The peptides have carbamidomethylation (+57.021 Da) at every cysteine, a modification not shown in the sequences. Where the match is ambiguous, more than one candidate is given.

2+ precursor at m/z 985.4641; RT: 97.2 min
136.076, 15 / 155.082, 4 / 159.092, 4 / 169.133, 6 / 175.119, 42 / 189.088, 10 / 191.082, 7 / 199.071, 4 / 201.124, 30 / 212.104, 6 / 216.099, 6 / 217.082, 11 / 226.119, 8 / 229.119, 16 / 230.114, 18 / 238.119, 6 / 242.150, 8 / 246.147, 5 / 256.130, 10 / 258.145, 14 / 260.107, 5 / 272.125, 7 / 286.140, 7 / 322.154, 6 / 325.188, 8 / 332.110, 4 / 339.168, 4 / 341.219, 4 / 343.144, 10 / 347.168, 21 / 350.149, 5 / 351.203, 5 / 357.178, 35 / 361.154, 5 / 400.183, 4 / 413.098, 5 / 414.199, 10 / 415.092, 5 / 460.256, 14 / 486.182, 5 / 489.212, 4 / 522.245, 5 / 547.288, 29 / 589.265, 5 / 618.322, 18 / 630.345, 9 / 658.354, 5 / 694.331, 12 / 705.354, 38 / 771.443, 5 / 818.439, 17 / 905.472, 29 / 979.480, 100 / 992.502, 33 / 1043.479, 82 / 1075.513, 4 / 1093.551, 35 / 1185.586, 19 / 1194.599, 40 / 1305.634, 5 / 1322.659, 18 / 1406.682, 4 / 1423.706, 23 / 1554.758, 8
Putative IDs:
* (carb)-DIQM(ox)TQTTSSLSASLGDR: uncertain, 55%
* something unlisted: uncertain, 45%
Observed mass: 1968.914 Da
Ion assignments:
136.076, 15 = unassigned / 155.082, 4 = unassigned / 159.092, 4 = unassigned / 169.133, 6 = unassigned / 175.119, 42 = y1 / 189.088, 10 = unassigned / 191.082, 7 = unassigned / 199.071, 4 = unassigned / 201.124, 30 = unassigned / 212.104, 6 = unassigned / 216.099, 6 = unassigned / 217.082, 11 = unassigned / 226.119, 8 = unassigned / 229.119, 16 = unassigned / 230.114, 18 = unassigned / 238.119, 6 = unassigned / 242.150, 8 = unassigned / 246.147, 5 = unassigned / 256.130, 10 = unassigned / 258.145, 14 = int. SLG / 260.107, 5 = unassigned / 272.125, 7 = b2 / 286.140, 7 = int. LGD / 322.154, 6 = unassigned / 325.188, 8 = unassigned / 332.110, 4 = unassigned / 339.168, 4 = unassigned / 341.219, 4 = unassigned / 343.144, 10 = unassigned / 347.168, 21 = y3 / 350.149, 5 = unassigned / 351.203, 5 = unassigned / 357.178, 35 = unassigned / 361.154, 5 = unassigned / 400.183, 4 = b3 / 413.098, 5 = unassigned / 414.199, 10 = unassigned / 415.092, 5 = unassigned / 460.256, 14 = y4 / 486.182, 5 = unassigned / 489.212, 4 = unassigned / 522.245, 5 = unassigned / 547.288, 29 = y5 / 589.265, 5 = unassigned / 618.322, 18 = y6 / 630.345, 9 = unassigned / 658.354, 5 = unassigned / 694.331, 12 = unassigned / 705.354, 38 = y7 / 771.443, 5 = unassigned / 818.439, 17 = y8 / 905.472, 29 = y9 / 979.480, 100 = unassigned / 992.502, 33 = y10 / 1043.479, 82 = unassigned / 1075.513, 4 = unassigned / 1093.551, 35 = y11 / 1185.586, 19 = unassigned / 1194.599, 40 = y12 / 1305.634, 5 = y13-NH3 / 1322.659, 18 = y13 / 1406.682, 4 = y14-NH3 / 1423.706, 23 = y14 / 1554.758, 8 = unassigned

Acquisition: The protease here was trypsin. Run on Q Exactive HF, fragmented with HCD.